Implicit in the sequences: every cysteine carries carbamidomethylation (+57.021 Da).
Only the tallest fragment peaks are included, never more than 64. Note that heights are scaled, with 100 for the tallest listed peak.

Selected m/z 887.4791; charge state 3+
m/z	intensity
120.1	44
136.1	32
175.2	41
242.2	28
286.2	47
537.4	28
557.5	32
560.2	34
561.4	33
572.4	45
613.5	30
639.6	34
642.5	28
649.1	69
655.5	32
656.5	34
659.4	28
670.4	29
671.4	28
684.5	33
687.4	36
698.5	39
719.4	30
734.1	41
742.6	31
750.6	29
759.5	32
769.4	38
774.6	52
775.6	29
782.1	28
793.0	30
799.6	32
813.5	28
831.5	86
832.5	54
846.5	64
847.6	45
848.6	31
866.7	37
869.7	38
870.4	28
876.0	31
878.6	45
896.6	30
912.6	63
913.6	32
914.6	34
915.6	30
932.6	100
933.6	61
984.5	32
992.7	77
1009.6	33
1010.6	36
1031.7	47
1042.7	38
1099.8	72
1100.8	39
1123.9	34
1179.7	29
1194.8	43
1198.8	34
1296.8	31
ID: KDLTVLEIPSEAVAYVTGSN(+0.98)GQVLR [high, 98%]
Modifications: deamidation on N20
Calculated mass: 2659.4069 Da
Error: +3.2 ppm
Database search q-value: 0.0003
Protein's organism: Toxoplasma gondii
Residues whose order the peaks leave open: K1-V5, L6-E7, S10-E11, G21-L24
Peak labels:
136.1  imm(Y)
175.2  y1
557.5  b5
572.4  y5
613.5  b11 2+
642.5  a6
649.1  b12 2+
670.4  y6-NH3 or b6
687.4  y6
698.5  b13 2+
734.1  b14 2+
774.6  y7
775.6  y7 isotope
799.6  b7
813.5  y8-H2O
831.5  y8
832.5  y8 isotope
912.6  b8
913.6  b8 isotope
932.6  y9
933.6  y9 isotope
1009.6  b9
1031.7  y10
1194.8  y11
1296.8  b12

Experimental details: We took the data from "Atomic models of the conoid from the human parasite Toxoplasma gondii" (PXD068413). The sample analysed here came from Toxoplasma gondii. The peptides come from proteins digested with trypsin. Which instrument? Orbitrap Eclipse. Fragments were measured at unit resolution, so match them within 0.5 m/z.